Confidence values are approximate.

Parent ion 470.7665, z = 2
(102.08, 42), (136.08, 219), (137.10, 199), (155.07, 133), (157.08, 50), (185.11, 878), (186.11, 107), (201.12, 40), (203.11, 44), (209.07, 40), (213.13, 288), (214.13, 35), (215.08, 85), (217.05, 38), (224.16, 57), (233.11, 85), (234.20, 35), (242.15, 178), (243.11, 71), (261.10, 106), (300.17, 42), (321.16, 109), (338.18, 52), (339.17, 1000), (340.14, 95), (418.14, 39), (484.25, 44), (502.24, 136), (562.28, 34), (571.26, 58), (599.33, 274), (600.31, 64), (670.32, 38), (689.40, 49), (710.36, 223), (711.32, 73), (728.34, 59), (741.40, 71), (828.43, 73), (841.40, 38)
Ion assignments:
m/z 155.07: y(1)+ +K(+8)
m/z 242.15: y(2)+ +S
m/z 339.17: y(3)+ +P
m/z 502.24: y(4)+ +Y
m/z 599.33: y(5)+ +P
m/z 300.17: y(5)++
m/z 728.34: y(6)+ +E
m/z 841.40: y(7)+ +L
m/z 213.13: b(2)+ +VL
m/z 224.16: y(2)-H2O+
m/z 321.16: y(3)-H2O+
m/z 484.25: y(4)-H2O+
m/z 710.36: y(6)-H2O+
m/z 185.11: a(2)+
m/z 136.08: Imm-Y
m/z 600.31: y(5)+ iso1
Candidate peptides:
- VLEPYPSK(+8) (99%)
Modifications: a heavy SILAC label on K8
Elemental formula: C38[13C]6H69N7[15N]2O13
Precursor mass error: +2.9 ppm
Share of listed intensity explained: 71%
From protein: Leucine--tRNA ligase, cytoplasmic (LARS1, Q9P2J5)
Taxon: Homo sapiens
Order not fixed by the main ion series: none

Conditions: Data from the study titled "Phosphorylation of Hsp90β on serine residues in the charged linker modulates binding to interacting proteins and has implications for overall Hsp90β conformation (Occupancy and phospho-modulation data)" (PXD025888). Sample species: Homo sapiens. Spectrometer: Orbitrap Fusion. Fragment tolerance: 0.5 m/z.